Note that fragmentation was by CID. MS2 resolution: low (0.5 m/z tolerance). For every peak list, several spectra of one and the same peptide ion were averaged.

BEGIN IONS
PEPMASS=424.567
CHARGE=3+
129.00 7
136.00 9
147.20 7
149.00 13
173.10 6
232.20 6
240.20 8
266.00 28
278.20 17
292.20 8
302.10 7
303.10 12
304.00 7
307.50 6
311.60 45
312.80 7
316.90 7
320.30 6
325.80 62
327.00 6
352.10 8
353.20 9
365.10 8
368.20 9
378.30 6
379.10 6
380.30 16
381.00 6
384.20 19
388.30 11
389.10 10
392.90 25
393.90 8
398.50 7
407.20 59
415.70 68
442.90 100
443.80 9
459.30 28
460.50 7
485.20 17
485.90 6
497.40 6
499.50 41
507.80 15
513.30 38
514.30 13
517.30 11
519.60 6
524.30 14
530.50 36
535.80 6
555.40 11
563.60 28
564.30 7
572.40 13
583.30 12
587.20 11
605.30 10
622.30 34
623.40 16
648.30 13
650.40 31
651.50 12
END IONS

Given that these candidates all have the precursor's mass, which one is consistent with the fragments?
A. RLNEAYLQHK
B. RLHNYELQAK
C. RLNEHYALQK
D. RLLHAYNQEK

Answer: C, RLNEHYALQK.

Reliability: 99%
Explained peaks: 442.90 (b7++) | 325.80 (b5++) | 407.20 (b6++) | 311.60 (y5++) | 499.50 (b8++) | 513.30 (b4+) | 622.30 (y5+) | 650.40 (b5+) | 563.60 (b9++) | 459.30 (y4+) | 384.20 (b3+) | 380.30 (y6++) | 623.40 (y5+ isotope) | 514.30 (b4+ isotope) | 651.50 (b5+ isotope) | 388.30 (y3+) | 605.30 (y5-NH3+) | 136.00 (Y immonium) | 147.20 (y1+)